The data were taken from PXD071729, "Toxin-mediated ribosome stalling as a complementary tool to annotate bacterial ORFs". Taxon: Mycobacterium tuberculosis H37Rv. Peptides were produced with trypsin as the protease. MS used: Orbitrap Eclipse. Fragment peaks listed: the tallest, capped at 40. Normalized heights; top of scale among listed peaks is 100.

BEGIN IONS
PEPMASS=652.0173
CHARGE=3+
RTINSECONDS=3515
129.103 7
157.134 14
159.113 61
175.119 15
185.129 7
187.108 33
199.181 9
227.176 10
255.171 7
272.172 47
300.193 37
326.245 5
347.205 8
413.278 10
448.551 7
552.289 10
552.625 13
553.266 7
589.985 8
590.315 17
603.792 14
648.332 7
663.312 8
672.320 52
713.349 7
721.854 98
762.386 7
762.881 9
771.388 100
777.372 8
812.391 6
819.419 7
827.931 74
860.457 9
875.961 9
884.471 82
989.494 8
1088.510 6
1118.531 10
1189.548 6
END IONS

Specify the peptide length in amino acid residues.
Peptide length = 18 residues.

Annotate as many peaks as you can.
771.388 = y14^2+ | 721.854 = y13^2+ | 884.471 = y16^2+ | 827.931 = y15^2+ | 159.113 = a2 | 672.320 = y12^2+ | 300.193 = b3 | 187.108 = b2 | 590.315 = y16^3+ M+1 | 175.119 = y1 | 603.792 = y11^2+ | 552.625 = y15^3+ M+1 | 227.176 = int(LL) | 552.289 = y15^3+ | 413.278 = b4 | 199.181 = int(LL-28) | 875.961 = y16-17^2+ | 762.881 = y14-17^2+ | 347.205 = y3 | 589.985 = y16^3+ | 663.312 = y12-18^2+ | 777.372 = y7 | 553.266 = y10^2+ | 819.419 = y15-17^2+ | 762.386 = y14-18^2+ | 648.332 = y6 | 1189.548 = y11-17 | 326.245 = int(VLL)

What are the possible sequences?
SVLLVVHTGRDEATETAR
ID confidence: secure, 99%
Runners-up: nothing close